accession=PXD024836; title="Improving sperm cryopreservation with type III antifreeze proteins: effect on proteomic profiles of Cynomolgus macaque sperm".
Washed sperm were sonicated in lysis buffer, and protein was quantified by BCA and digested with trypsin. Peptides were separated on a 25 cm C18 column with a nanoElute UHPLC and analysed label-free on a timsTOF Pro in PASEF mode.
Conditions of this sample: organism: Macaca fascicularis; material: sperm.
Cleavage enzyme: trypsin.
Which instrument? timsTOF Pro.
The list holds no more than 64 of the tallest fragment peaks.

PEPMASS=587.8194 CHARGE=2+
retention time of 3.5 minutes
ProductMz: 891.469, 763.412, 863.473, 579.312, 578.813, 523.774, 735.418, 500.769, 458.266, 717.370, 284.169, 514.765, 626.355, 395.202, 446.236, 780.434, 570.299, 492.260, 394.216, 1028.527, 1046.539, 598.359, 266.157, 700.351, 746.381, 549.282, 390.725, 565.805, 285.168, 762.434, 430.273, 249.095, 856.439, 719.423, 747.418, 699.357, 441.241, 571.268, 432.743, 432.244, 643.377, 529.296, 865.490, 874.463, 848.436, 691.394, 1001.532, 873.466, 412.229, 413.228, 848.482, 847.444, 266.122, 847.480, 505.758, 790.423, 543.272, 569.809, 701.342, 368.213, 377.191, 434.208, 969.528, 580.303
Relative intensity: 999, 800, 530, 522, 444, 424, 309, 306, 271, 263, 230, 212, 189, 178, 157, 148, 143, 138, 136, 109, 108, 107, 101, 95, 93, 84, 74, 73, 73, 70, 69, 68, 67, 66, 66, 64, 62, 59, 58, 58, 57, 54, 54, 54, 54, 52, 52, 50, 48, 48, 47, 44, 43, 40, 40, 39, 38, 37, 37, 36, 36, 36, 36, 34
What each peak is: y2 284.169, y3 412.229, y4 549.282, y6 717.370, y7 873.466, b4 458.266, b6 626.355, b7 763.412, b8 891.469, b8(2+) 446.236, b9 1028.527, b9(2+) 514.765, y2-H2O 266.157, y3-H2O 394.216, y3-NH3 395.202, y6-NH3 700.351, y7-NH3 856.439, y8-NH3 969.528, b4-NH3 441.241, b7-NH3 746.381, b9-H2O(2+) 505.758, a4 430.273, a6 598.359, a7 735.418, a8 863.473, precursor-H2O(2+) 578.813, internal HQ 266.122, internal PAHQ 434.208, internal PAHQH 571.268, precursor-H2O(2+)+i 579.312, y7+i 874.463
Suggested sequence: TSLRPAHQHK
Probability: 99%
Monoisotopic mass: 1173.6367 Da
Explained intensity: 70%
Backbone bonds with an ion: 6 of 9
Measured neutral mass: 1173.624 Da
Order not fixed by the main ion series: T1-L3, P5-A6